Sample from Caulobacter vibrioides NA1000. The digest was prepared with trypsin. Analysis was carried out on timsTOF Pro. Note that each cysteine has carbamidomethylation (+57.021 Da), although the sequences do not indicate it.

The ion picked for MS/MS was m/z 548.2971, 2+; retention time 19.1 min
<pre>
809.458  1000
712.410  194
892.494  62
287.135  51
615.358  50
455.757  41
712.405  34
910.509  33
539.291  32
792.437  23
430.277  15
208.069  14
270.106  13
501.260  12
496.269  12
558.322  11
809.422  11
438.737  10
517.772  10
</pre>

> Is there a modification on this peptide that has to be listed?
No modification to report.

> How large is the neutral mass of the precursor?
Take the m/z, subtract 1.00728, multiply what remains by 2, and you get 1094.580 Da.

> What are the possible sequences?
NATPPGQAALR (0.99)

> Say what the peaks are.
y4 = 430.277, y6 = 615.358, y7 = 712.410, y8 = 809.458, y9 = 910.509, y9(2+) = 455.757, b3 = 287.135, y8-NH3 = 792.437, y9-H2O = 892.494, b3-NH3 = 270.106, p-H2O(2+) = 539.291

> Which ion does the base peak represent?
The identity of the m/z 809.458 peak is y8: the last 8 residues (PPGQAALR), charge 1+.

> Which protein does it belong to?
Peptidase, M16 family (CCNA_02721, A0A0H3CCX1), residues 91 to 101.

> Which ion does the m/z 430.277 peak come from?
The peak at m/z 430.277 comes from y4, that is, the last 4 residues (AALR), charge 1+.